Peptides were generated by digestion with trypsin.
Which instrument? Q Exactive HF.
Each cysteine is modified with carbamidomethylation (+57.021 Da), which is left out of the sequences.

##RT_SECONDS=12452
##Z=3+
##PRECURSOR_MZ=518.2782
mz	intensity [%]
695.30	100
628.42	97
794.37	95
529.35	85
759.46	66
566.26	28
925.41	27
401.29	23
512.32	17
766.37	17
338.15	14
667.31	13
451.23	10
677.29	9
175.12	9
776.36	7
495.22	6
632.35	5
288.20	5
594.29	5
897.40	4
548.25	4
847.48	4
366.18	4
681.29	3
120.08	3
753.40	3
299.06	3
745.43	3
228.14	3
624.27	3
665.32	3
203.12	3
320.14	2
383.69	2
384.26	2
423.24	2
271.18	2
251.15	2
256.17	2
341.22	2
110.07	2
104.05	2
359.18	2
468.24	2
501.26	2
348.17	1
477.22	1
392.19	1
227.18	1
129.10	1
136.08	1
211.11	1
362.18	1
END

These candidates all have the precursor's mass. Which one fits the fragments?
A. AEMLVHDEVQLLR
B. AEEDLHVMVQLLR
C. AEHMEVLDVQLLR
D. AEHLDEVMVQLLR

D = AEHLDEVMVQLLR.

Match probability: 0.99
Annotated peaks: 175.12 = y1, 288.20 = y2, 401.29 = y3, 529.35 = y4, 628.42 = y5, 759.46 = y6, 338.15 = b3, 451.23 = b4, 566.26 = b5, 695.30 = b6, 794.37 = b7, 925.41 = b8, 271.18 = y2-NH3, 384.26 = y3-NH3, 512.32 = y4-NH3, 320.14 = b3-H2O, 548.25 = b5-H2O, 677.29 = b6-H2O, 776.36 = b7-H2O, 423.24 = a4, 667.31 = a6, 766.37 = a7, 227.18 = internal LL, 228.14 = internal VQ, 251.15 = internal HL, 341.22 = internal VQL, 359.18 = internal MVQ, 366.18 = internal HLD, 495.22 = internal EHLD, 104.05 = M immonium, 110.07 = H immonium